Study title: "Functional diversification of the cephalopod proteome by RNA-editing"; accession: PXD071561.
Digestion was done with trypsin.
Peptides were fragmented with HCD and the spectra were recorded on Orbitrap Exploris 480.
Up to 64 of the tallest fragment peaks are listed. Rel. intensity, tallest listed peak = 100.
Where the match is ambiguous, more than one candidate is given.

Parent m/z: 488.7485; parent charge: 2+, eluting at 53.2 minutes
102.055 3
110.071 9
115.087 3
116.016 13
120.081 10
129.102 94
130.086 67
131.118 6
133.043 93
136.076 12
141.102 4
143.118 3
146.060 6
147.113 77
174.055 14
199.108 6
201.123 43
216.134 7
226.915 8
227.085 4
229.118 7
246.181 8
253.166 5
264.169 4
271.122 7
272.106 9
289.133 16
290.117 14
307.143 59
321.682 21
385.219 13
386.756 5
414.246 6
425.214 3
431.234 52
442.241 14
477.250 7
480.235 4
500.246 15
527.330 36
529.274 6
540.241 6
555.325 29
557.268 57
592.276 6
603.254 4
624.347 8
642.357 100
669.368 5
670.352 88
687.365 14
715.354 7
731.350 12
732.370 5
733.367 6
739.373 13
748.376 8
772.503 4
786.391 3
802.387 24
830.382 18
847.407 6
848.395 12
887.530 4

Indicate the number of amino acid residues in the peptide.
8 residues long.

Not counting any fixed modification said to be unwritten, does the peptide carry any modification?
Yes. Mods: carbamidomethylation on C7.

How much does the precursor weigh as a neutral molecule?
Neutral mass: 975.482 Da; formula: (m/z − 1.00728) × 2.

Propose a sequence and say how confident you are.
* DIRDGIC[+57.0215]K (0.99)

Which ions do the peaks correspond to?
ion	m/z
y1	147.11
y2	307.14
y4	477.25
y5	592.28
y6	748.38
y7++	431.23
b2	229.12
b3	385.22
b4	500.25
b5	557.27
b6	670.35
b7	830.38
y1-H2O	129.10
y1-NH3	130.09
y2-H2O	289.13
y2-NH3	290.12
y6-NH3	731.35
b5-NH3	540.24
a2	201.12
a5	529.27
a6	642.36
a7	802.39
precursor-NH3++	480.24
internal IRDG	442.24
immonium C(cam)	133.04

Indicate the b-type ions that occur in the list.
b2, b3, b4, b5, b6 and b7.

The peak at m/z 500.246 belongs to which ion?
The peak at m/z 500.246 is the ion b4, which here means the first 4 residues (DIRD), charge 1+.

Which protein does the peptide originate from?
Guanine nucleotide-binding protein subunit beta (Q6TQF6), residues 213 to 220.